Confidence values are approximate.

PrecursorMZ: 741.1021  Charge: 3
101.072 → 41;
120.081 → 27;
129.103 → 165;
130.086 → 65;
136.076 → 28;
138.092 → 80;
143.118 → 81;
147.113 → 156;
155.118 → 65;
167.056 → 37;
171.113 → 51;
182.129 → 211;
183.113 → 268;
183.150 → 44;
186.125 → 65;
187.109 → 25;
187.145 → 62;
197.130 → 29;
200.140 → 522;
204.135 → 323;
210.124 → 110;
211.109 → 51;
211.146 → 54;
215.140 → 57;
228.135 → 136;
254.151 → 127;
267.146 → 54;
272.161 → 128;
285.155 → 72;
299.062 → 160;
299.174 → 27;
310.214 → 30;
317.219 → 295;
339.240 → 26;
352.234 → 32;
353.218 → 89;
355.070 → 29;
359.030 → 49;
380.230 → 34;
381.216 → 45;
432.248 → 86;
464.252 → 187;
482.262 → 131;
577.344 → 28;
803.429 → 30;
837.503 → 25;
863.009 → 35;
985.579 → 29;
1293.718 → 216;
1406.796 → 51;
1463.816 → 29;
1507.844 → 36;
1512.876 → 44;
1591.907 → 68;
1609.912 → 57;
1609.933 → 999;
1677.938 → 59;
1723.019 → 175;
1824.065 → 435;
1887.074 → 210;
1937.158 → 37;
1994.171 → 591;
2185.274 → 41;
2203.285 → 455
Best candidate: QVGLTLPLVVRLEGTNVDLGK (confident, 99%)
Mass error: +0.1 ppm; Share of listed intensity explained: 69%; Bonds covered: 11 of 20; Protein's organism: Bacillus subtilis; Order taken from the database: Q1-V2, L8-E13, G14-V17
Interpreted peaks: 1609.933 is y_15; 1994.171 is y_19; 200.140 is a_2; 1824.065 is y_17; 204.135 is y_2; 317.219 is y_3; 1887.074 is b_18-H2O; 1723.019 is y_16; 129.103 is y_1-H2O; 147.113 is y_1; 228.135 is b_2; 482.262 is b_5-NH3; 272.161 is internal GLT; 254.151 is internal GLT-H2O; 210.124 is b_2-H2O; 432.248 is y_4; 143.118 is internal GL-CO; 285.155 is b_3; 130.086 is y_1-NH3; 186.125 is y_2-H2O; 187.145 is internal LT-CO; 215.140 is internal LT; 211.146 is internal LP; 267.146 is b_3-H2O; 171.113 is internal GL; 211.109 is b_2-NH3; 381.216 is b_4-NH3; 1512.876 is y_14; 183.150 is internal LP-CO; 101.072 is a_1; 1937.158 is y_18; 380.230 is b_4-H2O; 310.214 is internal PLV; 803.429 is y_8; 197.130 is internal LT-H2O; 187.109 is y_2-NH3

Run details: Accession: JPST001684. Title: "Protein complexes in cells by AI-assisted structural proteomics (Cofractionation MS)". Organism: Bacillus subtilis subsp. subtilis str. 168. Recorded for this sample: strain: 168. Proteins were cut into peptides with trypsin. Spectrometer: Q Exactive.